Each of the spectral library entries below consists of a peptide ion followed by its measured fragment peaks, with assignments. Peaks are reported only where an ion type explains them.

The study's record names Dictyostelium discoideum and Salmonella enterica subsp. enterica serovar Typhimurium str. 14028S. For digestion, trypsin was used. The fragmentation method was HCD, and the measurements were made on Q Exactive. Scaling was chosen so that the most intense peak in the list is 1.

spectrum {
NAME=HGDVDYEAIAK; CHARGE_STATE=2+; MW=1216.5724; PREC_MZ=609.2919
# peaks
[102.055, 0.09] (immonium E)
[110.071, 1.00] (immonium H)
[129.102, 0.56] (y1-H2O)
[130.086, 0.36] (y1-NH3)
[136.075, 0.30] (immonium Y)
[147.112, 0.61] (y1)
[167.092, 0.07] (a2)
[195.088, 0.34] (b2)
[200.138, 0.15] (y2-H2O)
[201.122, 0.07] (y2-NH3)
[218.149, 0.60] (y2)
[293.111, 0.06] (YE internal)
[310.113, 0.15] (b3)
[331.232, 0.10] (y3)
[381.186, 0.05] (a4)
[402.269, 0.11] (y4)
[408.660, 0.13] (b7++)
[409.183, 0.09] (b4)
[444.178, 0.09] (b8++)
[479.173, 0.08] (DYEA internal)
[524.208, 0.25] (b5)
[600.281, 0.12] (precursor-H2O++)
[687.267, 0.14] (b6)
[694.374, 0.09] (y6)
[809.398, 0.07] (y7)
[816.311, 0.37] (b7)
[859.351, 0.07] (a8)
[869.340, 0.07] (b8-H2O)
[887.347, 0.68] (b8)
[1000.433, 0.19] (b9)
[1071.466, 0.06] (b10)
[1080.512, 0.25] (y10)
}
ID confidence: 99%

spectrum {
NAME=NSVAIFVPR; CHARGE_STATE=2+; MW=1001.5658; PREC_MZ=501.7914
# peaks
[120.081, 0.16] (immonium F)
[143.117, 0.06] (VA-CO internal)
[157.133, 0.02] (AI-CO internal)
[159.112, 0.06] (SV-CO internal)
[169.097, 0.02] (SV-H2O internal)
[171.112, 0.04] (VA internal)
[174.087, 0.19] (a2)
[175.118, 0.13] (y1)
[184.071, 0.10] (b2-H2O)
[185.128, 0.02] (AI internal)
[187.107, 0.06] (SV internal)
[197.128, 0.04] (VP internal)
[202.082, 0.32] (b2)
[255.144, 0.23] (y2-NH3)
[258.143, 0.02] (SVA internal)
[272.171, 0.18] (y2)
[273.156, 0.05] (a3)
[283.139, 0.23] (b3-H2O)
[284.121, 0.12] (b3-NH3)
[301.150, 0.28] (b3)
[332.196, 0.07] (AIF internal)
[355.160, 0.05] (b4-NH3)
[371.239, 0.11] (y3)
[372.186, 0.08] (b4)
[518.307, 0.51] (y4)
[631.391, 0.40] (y5)
[702.427, 1.00] (y6)
[801.494, 0.25] (y7)
[888.519, 0.02] (y8)
}
ID confidence: 99%